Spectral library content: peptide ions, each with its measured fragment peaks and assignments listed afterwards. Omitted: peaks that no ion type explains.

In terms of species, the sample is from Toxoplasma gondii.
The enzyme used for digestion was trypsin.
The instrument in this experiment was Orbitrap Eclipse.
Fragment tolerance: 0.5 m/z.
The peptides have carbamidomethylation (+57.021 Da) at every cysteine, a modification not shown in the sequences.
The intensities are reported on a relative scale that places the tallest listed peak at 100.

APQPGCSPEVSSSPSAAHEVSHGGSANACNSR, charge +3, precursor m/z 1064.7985
141.15(20) = a2
169.12(15) = b2
175.13(7) = y1
279.20(10) = b3-H2O
297.20(14) = b3
566.06(13) = y11++
583.39(7) = a6
607.30(7) = y5
721.41(8) = y6
723.55(6) = y14++
792.04(31) = y15++
827.48(15) = y16++
832.65(12) = y25+++
863.28(10) = y17++
879.45(6) = y8
924.43(7) = b9
936.54(10) = y9
954.95(29) = y19++
966.56(100) = y29+++
988.58(11) = b20++
993.50(49) = y10
994.56(22) = y10 13C
998.78(21) = y20++
1023.61(7) = b10
1042.15(21) = y21++
1085.81(63) = y22++
1130.63(30) = y11
1131.63(16) = y11 13C
1135.37(23) = y23++
1199.93(16) = y24++
1217.68(35) = y12
1218.60(28) = y12 13C
1248.43(92) = y25++
1291.92(26) = y26++
1316.74(21) = y13
1317.77(15) = y13 13C
1371.76(7) = y27++
1400.44(17) = y28++ or b29-H2O++
1445.71(13) = y14
1446.76(13) = y14 13C
1449.04(94) = y29++
1582.88(13) = y15
1653.81(7) = y16
Match confidence: 99%

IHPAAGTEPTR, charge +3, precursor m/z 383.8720
86.08(14) = immonium L/I
110.13(30) = immonium H
175.10(39) = y1
187.20(24) = y3++
223.19(12) = a2
251.18(48) = b2
259.16(9) = y2-NH3
276.17(18) = y2
348.22(3) = b3
356.27(12) = y3-NH3
357.29(3) = y3-NH3 13C
373.29(100) = y3
374.29(26) = y3 13C
380.24(18) = b8-H2O++
419.26(10) = b4
484.30(15) = y4-H2O
490.30(5) = b5
502.37(12) = y4
503.34(3) = y4 13C
547.33(7) = b6
784.46(10) = y8-H2O
785.48(4) = y8-H2O 13C
Match confidence: 99%

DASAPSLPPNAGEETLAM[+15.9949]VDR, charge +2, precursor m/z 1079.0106
159.14(2) = a2
175.17(5) = y1
187.10(5) = b2
256.12(15) = b3-H2O
274.17(5) = b3
327.15(15) = b4-H2O
345.18(5) = b4
371.22(2) = y3-H2O
424.31(2) = b5-H2O
442.22(2) = b5
511.25(4) = b6-H2O
529.36(3) = b6
536.30(4) = y4
614.36(3) = a7
624.32(11) = b7-H2O
642.39(7) = b7
710.02(9) = y13++
758.57(100) = y14++
821.49(4) = y7
907.17(12) = y17++
1136.64(9) = y10
1137.68(3) = y10 13C
1321.65(4) = y12
1418.80(13) = y13
1497.86(4) = y14-H2O
1515.79(65) = y14
1516.87(35) = y14 13C
1812.98(5) = y17
1814.09(3) = y17 13C
Match confidence: 99%